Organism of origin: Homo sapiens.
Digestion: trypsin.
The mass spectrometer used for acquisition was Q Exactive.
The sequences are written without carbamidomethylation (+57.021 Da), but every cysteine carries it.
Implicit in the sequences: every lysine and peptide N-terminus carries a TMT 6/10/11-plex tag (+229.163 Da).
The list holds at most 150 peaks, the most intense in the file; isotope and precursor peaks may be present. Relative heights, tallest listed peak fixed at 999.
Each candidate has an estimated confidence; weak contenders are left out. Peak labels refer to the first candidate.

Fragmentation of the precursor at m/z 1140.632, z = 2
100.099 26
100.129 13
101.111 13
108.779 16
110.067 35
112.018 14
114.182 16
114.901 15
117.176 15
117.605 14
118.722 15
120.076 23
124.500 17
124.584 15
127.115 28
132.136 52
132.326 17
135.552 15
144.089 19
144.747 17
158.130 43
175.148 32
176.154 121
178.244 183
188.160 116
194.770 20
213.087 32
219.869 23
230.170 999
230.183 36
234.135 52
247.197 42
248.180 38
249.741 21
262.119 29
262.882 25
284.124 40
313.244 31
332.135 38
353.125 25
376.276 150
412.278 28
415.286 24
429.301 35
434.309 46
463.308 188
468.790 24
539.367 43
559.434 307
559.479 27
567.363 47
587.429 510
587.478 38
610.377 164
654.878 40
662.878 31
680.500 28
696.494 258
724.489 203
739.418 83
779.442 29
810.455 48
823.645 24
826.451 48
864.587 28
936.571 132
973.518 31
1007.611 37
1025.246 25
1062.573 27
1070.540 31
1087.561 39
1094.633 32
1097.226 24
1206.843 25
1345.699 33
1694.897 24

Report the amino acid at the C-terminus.
Lysine (K)

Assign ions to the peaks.
230.170 whole tag; 587.429 b1; 559.434 a1; 696.494 a2; 724.489 b2; 463.308 y2; 610.377 y3; 376.276 y1; 936.571 b4; 739.418 y4; 826.451 y5; 284.124 int(PDA); 1087.561 y7; 1007.611 b5; 213.087 int(PD); 1094.633 b6; 973.518 y6; 1070.540 y7-17; 262.119 int(NF)

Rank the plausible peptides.
KHPDASVNFSEFSK
How sure: confident, 99%
Alternative assignments: -

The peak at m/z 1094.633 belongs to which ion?
Ion b6 is the peak at m/z 1094.633: the first 6 residues (KHPDAS), charge 1+.